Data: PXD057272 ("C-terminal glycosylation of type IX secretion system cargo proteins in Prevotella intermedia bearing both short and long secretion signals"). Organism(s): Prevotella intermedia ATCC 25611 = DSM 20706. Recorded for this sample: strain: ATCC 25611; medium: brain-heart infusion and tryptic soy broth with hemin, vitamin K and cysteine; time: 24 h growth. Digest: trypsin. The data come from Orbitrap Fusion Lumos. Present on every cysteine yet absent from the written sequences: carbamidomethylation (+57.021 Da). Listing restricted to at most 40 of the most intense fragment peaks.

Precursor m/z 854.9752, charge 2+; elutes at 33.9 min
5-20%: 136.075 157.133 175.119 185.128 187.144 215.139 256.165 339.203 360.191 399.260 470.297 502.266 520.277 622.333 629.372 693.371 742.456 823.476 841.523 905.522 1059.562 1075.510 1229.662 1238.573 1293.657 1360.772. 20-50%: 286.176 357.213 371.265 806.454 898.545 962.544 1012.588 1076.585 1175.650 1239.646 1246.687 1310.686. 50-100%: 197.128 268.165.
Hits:
* ITAIAYNGVLAAM(+15.99)TKR, very high
Modified residues: oxidation on M13 | Chemical formula: C75H129N21O22S | Calculated monoisotopic mass: 1707.9342 Da | Error: +1.0 ppm | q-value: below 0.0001 | Measured neutral mass: 1707.936 Da | Order taken from the database: I1-T2, A12-K15
Fragment matches:
- b3-H2O, 268.165
- b2-H2O, 197.128
- y12-CH4SO, 1246.687
- b3, 286.176
- y11-CH4SO, 1175.650
- y12, 1310.686
- y10-CH4SO, 1012.588
- int. TAIA, 357.213
- y10, 1076.585
- y11, 1239.646
- y7, 806.454
- y9-CH4SO, 898.545
- y9, 962.544
- a4, 371.265
- y7-CH4SO, 742.456
- y6, 693.371
- b2, 215.139
- y1, 175.119
- b4, 399.260
- y6-CH4SO, 629.372
- int. AI-CO, 157.133
- int. AI, 185.128
- a2, 187.144
- y5, 622.333
- b5, 470.297
- int. AIA, 256.165
- y8-CH4SO, 841.523
- imm(Y), 136.075
- y8, 905.522
- y12-NH3, 1293.657
- y10-NH3, 1059.562